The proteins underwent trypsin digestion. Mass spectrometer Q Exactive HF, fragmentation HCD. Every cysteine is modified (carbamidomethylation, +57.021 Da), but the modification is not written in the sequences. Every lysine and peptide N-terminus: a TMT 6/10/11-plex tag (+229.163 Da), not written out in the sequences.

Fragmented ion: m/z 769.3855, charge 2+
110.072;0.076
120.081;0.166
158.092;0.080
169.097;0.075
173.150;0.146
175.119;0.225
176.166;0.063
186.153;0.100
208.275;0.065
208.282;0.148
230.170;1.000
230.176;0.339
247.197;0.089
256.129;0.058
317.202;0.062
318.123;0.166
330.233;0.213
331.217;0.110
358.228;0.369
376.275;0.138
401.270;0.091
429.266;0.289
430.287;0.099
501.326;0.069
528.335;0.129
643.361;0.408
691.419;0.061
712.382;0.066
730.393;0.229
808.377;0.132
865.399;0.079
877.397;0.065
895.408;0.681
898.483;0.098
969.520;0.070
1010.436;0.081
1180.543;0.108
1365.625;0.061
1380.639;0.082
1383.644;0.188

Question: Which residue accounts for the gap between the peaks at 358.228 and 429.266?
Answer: Gap 71.038: alanine (A), residue mass 71.037.

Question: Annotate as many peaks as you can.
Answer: y1 +R at 175.119 | y7 at 808.377 | y8 +S at 895.408 | y9 +D at 1010.436 | y11 +AV at 1180.543 | b1 +Q at 358.228 | b2 +A at 429.266 | b3 +V at 528.335 | b4 +D at 643.361 | b5 +S at 730.393 | b7 +PA at 898.483 | b8 +A at 969.520 | y1-NH3 at 158.092 | y2-NH3 at 318.123 | y8-H2O at 877.397 | b5-H2O at 712.382 | a1 at 330.233 | a2 at 401.270 | internal PA at 169.097 | internal SPA at 256.129 | immonium F at 120.081 | tag ion at 230.170

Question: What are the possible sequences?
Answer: QAVDSPAASFCR
Probability: 0.99

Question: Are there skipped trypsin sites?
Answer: Zero missed sites.

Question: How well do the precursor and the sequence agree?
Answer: The deviation from the calculated m/z of 769.3852 is +0.4 ppm.

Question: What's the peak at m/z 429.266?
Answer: The ion observed at m/z 429.266 is b2. It represents the first 2 residues (QA), charge 1+.

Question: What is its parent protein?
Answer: Nucleolar protein 6 (NOL6, Q9H6R4), residues 1024 to 1035.